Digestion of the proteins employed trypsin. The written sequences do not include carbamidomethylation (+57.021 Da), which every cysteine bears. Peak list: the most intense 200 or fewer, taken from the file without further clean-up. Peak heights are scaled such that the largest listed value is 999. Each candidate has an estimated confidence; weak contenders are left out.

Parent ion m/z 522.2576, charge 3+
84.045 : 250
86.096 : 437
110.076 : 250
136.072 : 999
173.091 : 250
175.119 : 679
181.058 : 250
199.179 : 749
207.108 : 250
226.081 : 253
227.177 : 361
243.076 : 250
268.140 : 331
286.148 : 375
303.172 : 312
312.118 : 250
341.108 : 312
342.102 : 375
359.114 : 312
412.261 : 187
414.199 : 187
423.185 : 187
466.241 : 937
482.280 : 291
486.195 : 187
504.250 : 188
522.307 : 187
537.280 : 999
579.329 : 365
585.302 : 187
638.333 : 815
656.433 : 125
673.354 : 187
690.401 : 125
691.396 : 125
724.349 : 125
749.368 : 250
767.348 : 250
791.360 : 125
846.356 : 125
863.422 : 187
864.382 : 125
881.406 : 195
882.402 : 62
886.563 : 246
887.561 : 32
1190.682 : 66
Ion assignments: y1 +R = 175.119, y2 +Q = 303.172, y3 +Y = 466.241, y4 +A = 537.280, y5 +T = 638.333, y6 +E = 767.348, y7 +N = 881.406, b2 +LI = 227.177, b5 +QDD = 585.302, y2-NH3 = 286.148, y6-H2O = 749.368, y7-H2O = 863.422, y7-NH3 = 864.382, a2 = 199.179, internal TA = 173.091, internal QDD = 359.114, imm. E-H2O = 84.045, imm. L/I = 86.096, y7 iso1 = 882.402
Possible identities:
1) LIQDDVNETAYQR	very strong
Modified residues: none
Calculated monoisotopic mass: 1563.7529 Da
Precursor mass error: -1.2 ppm
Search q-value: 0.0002
Precursor neutral mass: 1563.751 Da